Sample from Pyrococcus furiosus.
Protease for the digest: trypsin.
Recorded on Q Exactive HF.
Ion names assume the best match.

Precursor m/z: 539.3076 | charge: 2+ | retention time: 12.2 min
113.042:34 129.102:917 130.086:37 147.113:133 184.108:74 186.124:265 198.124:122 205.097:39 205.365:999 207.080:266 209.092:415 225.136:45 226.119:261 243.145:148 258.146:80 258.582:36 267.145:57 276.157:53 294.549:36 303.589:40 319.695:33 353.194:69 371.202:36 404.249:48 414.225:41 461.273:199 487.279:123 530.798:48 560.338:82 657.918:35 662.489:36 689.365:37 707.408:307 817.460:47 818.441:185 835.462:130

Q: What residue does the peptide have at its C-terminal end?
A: K, lysine.

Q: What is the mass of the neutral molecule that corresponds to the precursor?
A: Computed: 1076.601 Da. Method: (m/z − 1.00728) × 2.

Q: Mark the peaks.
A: 129.102 y1-H2O, 130.086 y1-NH3, 147.113 y1, 225.136 b2-H2O, 226.119 b2-NH3, 243.145 b2, 258.146 y2-H2O, 276.157 y2, 353.194 b3-H2O, 371.202 b3, 404.249 y3, 461.273 y4, 530.798 precursor-NH3++, 560.338 y5, 707.408 y6, 817.460 y7-H2O, 818.441 y7-NH3, 835.462 y7

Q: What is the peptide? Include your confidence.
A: NKQFVGKEK
Posterior probability: 99%
Could also be: nothing close

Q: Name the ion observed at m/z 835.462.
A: m/z 835.462 represents y7, namely the last 7 residues (QFVGKEK), charge 1+.